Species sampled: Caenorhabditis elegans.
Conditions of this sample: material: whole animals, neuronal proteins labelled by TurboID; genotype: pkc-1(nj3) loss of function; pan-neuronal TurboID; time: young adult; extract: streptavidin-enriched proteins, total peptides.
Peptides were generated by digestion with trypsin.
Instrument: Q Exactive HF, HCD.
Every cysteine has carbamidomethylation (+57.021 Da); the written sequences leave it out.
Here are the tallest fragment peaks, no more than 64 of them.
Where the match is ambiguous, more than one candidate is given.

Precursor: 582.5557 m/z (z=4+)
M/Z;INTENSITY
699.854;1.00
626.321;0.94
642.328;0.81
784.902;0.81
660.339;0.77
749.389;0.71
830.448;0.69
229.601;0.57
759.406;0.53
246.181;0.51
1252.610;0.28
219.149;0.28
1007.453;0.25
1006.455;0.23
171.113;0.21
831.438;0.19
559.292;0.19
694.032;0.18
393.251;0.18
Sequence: KMGIETVAVFSDADRNSLFVK 90%
PTMs: none; Chemical formula: C103H167N27O32S; Calculated mass: 2326.1991 Da; Share of listed intensity explained: 79%; Bonds covered: 8 of 20; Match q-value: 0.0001; Species: Caenorhabditis elegans
Assigned peaks:
- internal GI, 171.11
- y2, 246.18
- y3, 393.25
- b5, 559.29
- y11^2, 626.32
- b6-H2O, 642.33
- b6, 660.34
- y12^2, 699.85
- y13^2, 749.39
- b7, 759.41
- y14^2, 784.90
- b8, 830.45